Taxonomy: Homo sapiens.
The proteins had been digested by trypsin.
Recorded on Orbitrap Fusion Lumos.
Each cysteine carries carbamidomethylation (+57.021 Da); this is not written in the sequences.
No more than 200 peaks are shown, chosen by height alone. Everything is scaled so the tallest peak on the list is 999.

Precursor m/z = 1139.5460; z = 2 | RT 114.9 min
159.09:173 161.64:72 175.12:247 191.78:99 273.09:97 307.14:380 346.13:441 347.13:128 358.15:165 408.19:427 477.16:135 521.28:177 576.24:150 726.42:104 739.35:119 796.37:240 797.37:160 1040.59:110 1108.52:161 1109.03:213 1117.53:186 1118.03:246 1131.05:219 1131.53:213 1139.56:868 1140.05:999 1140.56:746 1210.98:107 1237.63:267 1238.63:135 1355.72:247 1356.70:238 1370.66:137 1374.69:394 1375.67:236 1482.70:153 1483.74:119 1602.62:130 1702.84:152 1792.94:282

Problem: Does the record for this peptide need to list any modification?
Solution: No, none.

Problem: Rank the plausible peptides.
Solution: {"TEDMVSQLHTNLLGSMLTCK": "99%"}

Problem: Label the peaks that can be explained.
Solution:
  307.14 y2+
  346.13 b3+
  347.13 b3+ isotope
  408.19 y3+
  477.16 b4+
  521.28 y4+
  576.24 b5+
  739.35 y6+
  796.37 y7+
  1131.05 p-NH3++
  1237.63 y11+
  1238.63 y11+ isotope
  1374.69 y12+
  1702.84 y15+

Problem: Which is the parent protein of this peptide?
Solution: 3-oxoacyl-[acyl-carrier-protein] reductase (CBR4, Q8N4T8), residues 97 to 116.

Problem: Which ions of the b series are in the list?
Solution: b3, b4 and b5.

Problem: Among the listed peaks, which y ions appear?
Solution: y2, y3, y4, y6, y7, y11, y12 and y15.

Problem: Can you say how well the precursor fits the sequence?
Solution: The computed m/z is 1139.5474; the error is therefore -1.3 ppm.